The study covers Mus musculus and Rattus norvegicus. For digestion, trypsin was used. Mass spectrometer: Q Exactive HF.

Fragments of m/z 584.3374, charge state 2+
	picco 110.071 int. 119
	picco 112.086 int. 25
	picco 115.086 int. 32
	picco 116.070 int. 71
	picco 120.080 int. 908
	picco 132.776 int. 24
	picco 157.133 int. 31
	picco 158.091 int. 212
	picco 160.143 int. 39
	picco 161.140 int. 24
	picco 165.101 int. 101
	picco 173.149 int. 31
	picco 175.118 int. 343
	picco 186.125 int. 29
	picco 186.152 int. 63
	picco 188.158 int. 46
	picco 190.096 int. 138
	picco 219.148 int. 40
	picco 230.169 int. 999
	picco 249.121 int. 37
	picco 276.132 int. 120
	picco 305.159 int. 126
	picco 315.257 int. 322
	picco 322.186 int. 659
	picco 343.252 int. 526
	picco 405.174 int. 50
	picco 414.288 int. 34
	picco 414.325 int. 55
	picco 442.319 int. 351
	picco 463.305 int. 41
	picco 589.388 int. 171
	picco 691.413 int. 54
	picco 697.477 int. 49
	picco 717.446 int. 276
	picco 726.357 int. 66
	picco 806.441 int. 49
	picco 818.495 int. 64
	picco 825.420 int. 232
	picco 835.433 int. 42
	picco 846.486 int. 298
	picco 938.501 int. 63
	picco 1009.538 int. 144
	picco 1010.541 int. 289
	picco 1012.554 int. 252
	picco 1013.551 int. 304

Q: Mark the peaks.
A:
intact tag: 230.17
F immonium: 120.08
y2: 322.19
b1: 343.25
b2: 442.32
y1: 175.12
a1: 315.26
b5: 846.49
b4: 717.45
y6: 825.42
y1-NH3: 158.09
b3: 589.39
y2-NH3: 305.16
internal-FQ: 276.13
y5: 726.36
a5: 818.50
a2: 414.33
internal-FQE: 405.17
R-NH3 immonium: 112.09

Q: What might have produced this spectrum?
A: (tmt)-IVFQEFR
Estimated probability: 99%

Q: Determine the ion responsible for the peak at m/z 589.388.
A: m/z 589.388 is identified as b3, representing the first 3 residues (IVF), charge 1+.

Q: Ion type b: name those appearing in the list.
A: b1, b2, b3, b4 and b5.

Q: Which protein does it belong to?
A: Myosin-10 (Myh10, Q61879, Mus musculus), residues 719 to 725; it is shared, with other genes numbering 4.

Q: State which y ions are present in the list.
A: y1, y2, y5 and y6.